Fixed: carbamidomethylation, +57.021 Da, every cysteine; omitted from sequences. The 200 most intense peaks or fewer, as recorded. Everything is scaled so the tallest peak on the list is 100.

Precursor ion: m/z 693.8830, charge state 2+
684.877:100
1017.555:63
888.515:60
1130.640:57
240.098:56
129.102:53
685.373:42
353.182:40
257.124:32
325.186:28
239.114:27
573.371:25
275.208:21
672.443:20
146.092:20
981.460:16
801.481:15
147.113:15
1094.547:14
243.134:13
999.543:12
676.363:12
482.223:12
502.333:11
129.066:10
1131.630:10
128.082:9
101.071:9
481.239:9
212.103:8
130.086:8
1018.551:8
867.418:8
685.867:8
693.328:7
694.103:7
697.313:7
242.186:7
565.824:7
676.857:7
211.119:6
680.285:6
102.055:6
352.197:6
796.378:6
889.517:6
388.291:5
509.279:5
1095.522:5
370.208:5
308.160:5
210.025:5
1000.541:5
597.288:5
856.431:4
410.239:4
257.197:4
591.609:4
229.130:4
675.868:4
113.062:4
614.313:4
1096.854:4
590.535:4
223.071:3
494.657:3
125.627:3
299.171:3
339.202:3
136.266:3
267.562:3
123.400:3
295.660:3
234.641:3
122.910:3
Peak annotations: 147.113 [y1], 275.208 [y2], 388.291 [y3], 502.333 [y4], 573.371 [y5], 672.443 [y6], 801.481 [y7], 888.515 [y8], 1017.555 [y9], 509.279 [y9++], 1130.640 [y10], 565.824 [y10++], 257.124 [b2], 370.208 [b3], 129.102 [y1-H2O], 130.086 [y1-NH3], 257.197 [y2-H2O], 999.543 [y9-H2O], 239.114 [b2-H2O], 240.098 [b2-NH3], 352.197 [b3-H2O], 353.182 [b3-NH3], 481.239 [b4-H2O], 482.223 [b4-NH3], 697.313 [b6-H2O], 796.378 [b7-H2O], 867.418 [b8-H2O], 981.460 [b9-H2O], 1094.547 [b10-H2O], 1095.522 [b10-NH3], 101.071 [a1], 229.130 [a2], 684.877 [precursor-H2O++], 242.186 [int(LK)], 243.134 [int(IE)], 299.171 [int(ANL)], 102.055 [imm. E], 685.373 [precursor-H2O++ isotope], 889.517 [y8 isotope], 1000.541 [y9-H2O isotope], 1018.551 [y9 isotope]
ID: QQIESEVANLKK
P(correct): 0.99
Calculated mass: 1385.7514 Da
Mass error: +0.0 ppm
Matched intensity: 79%
Cleavages seen: 10 of 11
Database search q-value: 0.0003
Neutral mass: 1385.751 Da
Order not shown by the fragments: none

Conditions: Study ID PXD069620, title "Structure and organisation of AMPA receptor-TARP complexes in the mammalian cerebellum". The sample originates from Sus scrofa domesticus. Sample conditions: material: cerebellar synaptosome AMPA receptor complexes; treatment: GluA4 nanobody (Nb74) pull-down. Enzyme: trypsin. The peptide ions were fragmented by HCD; the mass spectrometer was Q Exactive Plus.